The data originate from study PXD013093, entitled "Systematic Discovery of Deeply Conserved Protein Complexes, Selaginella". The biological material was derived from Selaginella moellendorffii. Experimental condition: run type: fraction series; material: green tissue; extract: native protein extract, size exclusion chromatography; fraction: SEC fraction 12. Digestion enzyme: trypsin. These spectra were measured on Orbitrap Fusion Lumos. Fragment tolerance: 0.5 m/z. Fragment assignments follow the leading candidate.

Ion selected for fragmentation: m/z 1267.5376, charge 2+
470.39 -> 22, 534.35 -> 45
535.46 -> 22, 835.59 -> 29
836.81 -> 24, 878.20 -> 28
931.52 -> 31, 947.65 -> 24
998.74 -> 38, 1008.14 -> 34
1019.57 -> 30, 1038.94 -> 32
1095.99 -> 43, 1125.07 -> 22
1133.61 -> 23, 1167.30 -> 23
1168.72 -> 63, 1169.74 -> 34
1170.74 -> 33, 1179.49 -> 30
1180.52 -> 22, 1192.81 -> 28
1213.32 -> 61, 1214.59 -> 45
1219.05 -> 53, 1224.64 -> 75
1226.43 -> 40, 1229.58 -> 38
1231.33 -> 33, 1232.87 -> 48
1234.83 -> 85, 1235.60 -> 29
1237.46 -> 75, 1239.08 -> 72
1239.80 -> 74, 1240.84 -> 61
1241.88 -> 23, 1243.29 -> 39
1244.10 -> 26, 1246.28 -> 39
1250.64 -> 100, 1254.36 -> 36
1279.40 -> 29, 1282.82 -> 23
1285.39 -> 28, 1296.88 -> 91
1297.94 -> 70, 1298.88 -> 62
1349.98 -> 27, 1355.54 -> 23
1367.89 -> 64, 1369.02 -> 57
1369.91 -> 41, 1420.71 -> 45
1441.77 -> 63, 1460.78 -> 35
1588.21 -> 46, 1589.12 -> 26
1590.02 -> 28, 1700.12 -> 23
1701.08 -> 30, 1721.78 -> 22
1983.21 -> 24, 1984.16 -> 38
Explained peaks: 534.35 is y4 | 835.59 is y7 +DSV | 998.74 is y8 +Y | 1168.72 is y10 +GL | 1239.80 is y11 +A | 1296.88 is y12 +G | 1367.89 is y13 +A | 1588.21 is y15 +GY | 947.65 is b9 | 1983.21 is b20-H2O | 1700.12 is b17 or y16-NH3 | 1169.74 is y10 isotope | 1240.84 is y11 isotope | 1297.94 is y12 isotope | 1369.02 is y13 isotope | 1589.12 is y15 isotope
Leading candidate: SDSNGEDLEGYAGAGLYDSVPM(+15.99)DR
Match confidence: high
Other candidates: none found
Modified residues: oxidation on M22
Chemical formula: C104H156N28O44S
Theoretical neutral mass: 2533.0551 Da
Error: +2.2 ppm
Intensity explained: 29%
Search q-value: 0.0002
Observed mass: 2533.061 Da